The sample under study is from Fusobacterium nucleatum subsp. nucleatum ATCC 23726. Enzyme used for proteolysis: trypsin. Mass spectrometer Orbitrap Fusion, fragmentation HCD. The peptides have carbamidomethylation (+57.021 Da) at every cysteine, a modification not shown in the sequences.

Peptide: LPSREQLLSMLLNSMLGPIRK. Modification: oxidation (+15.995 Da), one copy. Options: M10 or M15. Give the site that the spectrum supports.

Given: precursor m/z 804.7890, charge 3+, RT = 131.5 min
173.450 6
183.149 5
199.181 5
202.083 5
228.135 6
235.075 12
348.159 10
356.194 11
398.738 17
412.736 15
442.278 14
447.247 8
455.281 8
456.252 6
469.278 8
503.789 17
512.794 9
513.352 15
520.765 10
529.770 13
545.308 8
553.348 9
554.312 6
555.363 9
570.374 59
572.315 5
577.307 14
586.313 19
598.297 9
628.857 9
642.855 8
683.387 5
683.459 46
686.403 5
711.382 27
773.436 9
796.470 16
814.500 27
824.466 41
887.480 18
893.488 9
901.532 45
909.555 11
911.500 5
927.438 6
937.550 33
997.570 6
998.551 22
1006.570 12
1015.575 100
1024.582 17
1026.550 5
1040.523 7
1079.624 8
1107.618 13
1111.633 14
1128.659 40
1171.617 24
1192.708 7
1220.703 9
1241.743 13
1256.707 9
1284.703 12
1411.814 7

Answer: M10 (LPSREQLLSM(+15.99)LLNSMLGPIRK). It is M10, and not M15, that fits y8 at 901.532, y9 at 1015.575 and y10 at 1128.659.

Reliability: almost certain
Marked peaks: 513.352 y4 | 570.374 y5 | 683.459 y6 | 814.500 y7 | 901.532 y8 | 1015.575 y9 | 1128.659 y10 | 1241.743 y11 | 711.382 b6 | 356.194 b6 2+ | 824.466 b7 | 412.736 b7 2+ | 937.550 b8 | 469.278 b8 2+ | 1024.582 b9 | 512.794 b9 2+ | 1171.617 b10 | 586.313 b10 2+ | 1284.703 b11 | 642.855 b11 2+ | 553.348 y5-NH3 | 997.570 y9-H2O | 998.551 y9-NH3 | 1111.633 y10-NH3 | 1411.814 y13-CH4SO | 1006.570 b9-H2O | 503.789 b9-H2O 2+ | 1107.618 b10-CH4SO | 577.307 b10-H2O 2+ | 1220.703 b11-CH4SO | 183.149 a2 | 683.387 a6 | 796.470 a7 | 909.555 a8 | 1256.707 a11 | 202.083 internal-NS | 228.135 internal-LN | 235.075 internal-SM(+15.99) | 348.159 internal-LSM(+15.99) | 598.297 internal-PSREQ